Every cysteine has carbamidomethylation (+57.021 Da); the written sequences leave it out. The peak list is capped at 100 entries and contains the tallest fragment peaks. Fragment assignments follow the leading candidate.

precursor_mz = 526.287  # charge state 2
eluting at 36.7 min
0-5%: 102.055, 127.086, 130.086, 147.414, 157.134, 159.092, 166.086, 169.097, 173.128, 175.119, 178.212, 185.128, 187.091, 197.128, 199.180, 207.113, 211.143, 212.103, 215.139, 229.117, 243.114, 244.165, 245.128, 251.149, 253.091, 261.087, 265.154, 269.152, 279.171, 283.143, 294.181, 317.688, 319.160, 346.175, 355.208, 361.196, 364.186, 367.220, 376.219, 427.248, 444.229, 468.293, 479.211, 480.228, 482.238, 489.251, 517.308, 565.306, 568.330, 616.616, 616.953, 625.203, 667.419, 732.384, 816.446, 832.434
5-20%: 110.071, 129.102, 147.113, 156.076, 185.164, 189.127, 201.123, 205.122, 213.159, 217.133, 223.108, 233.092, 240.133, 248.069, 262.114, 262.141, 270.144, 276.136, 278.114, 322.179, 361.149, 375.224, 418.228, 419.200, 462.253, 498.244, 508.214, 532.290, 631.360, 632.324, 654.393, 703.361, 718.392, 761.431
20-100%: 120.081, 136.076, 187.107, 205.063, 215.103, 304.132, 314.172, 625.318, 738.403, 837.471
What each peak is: 147.113 y1 +K; 262.141 y2 +D; 375.224 y3 +L; 462.253 y4 +S; 625.318 y5 +Y; 738.403 y6 +L; 837.471 y7 +V; 215.103 b2 +DV; 314.172 b3 +V; 129.102 y1-H2O; 130.086 y1-NH3; 361.196 y6-NH3^2; 187.107 a2; 173.128 internal SL-CO; 185.164 internal VL-CO; 201.123 internal SL; 213.159 internal VL; 229.117 internal LD; 346.175 internal LYS-H2O; 364.186 internal LYS; 376.219 internal VLY; 479.211 internal YSLD; 136.076 Y immonium
Candidate peptides:
1. DVVLYSLDK (99%)
Mods: none
Cleavage: one end was not made by the enzyme

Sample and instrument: The mass spectrometer used was Orbitrap Fusion ETD, with HCD as the fragmentation method. No biological sample was used; the peptides were synthesised.